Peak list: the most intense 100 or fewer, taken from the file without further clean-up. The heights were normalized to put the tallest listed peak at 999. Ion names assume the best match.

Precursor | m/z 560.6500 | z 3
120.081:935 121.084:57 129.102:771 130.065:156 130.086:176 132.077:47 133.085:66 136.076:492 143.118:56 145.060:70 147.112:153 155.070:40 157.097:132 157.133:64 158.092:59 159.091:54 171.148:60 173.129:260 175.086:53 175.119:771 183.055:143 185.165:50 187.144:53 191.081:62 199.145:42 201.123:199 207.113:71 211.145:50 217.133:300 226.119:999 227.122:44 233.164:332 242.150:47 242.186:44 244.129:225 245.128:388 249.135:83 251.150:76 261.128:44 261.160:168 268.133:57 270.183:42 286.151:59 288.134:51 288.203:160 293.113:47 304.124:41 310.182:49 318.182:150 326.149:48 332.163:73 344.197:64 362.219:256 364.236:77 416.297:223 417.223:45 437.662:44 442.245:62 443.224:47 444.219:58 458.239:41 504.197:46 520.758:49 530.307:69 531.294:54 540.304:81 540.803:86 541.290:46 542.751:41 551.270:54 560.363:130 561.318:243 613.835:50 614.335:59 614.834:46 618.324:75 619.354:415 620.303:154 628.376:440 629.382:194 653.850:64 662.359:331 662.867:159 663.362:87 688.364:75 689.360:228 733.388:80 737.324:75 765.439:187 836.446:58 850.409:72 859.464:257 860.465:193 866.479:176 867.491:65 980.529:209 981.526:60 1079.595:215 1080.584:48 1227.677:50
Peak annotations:
y1 +R	175.119
y2 +L	288.203
y3 +K	416.297
y5 +PD	628.376
y6 +H	765.439
y7 +T	866.479
y8 +N	980.529
y9 +V	1079.595
y9^2	540.304
y10^2 +F	613.835
y11^2 +P	662.359
b1 +[Carbamyl]-T	145.060
b2 +V	244.129
y1-NH3	158.092
y9-H2O^2	531.294
y11-NH3^2	653.850
b2-H2O	226.119
int PFV	344.197
int PFVN	458.239
Imm-F	120.081
Imm-F M+1	121.084
b2-H2O M+1	227.122
y9^2 M+1	540.803
y10^2 M+1	614.335
y10^2 M+2	614.834
y5 M+1	629.382
y8 M+1	981.526
Suggested sequence: [Carbamyl]-TVLPFVNTHPDKLR
Reliability: 90%
Also possible: none close
Mods: carbamylation on the N-terminus | Chemical formula: C76H122N22O21 | Monoisotopic mass: 1678.9155 Da | Explained intensity: 40% | Backbone bonds with an ion: 12 of 13 | Source protein: Integrin beta-2 (ITGB2, P05107) | Position in protein: 175-188 | Organism: Homo sapiens | Neutral mass: 1678.928 Da

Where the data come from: Source species: Homo sapiens. Recorded for this sample: material: lung tissue; clinical group: lung squamous cell carcinoma tumor; method: label-free LC-MS/MS, Q Exactive, basic reversed-phase fractionation; fraction: bRPLC fraction 07. Proteins were digested with trypsin. Fragment ions were generated by HCD.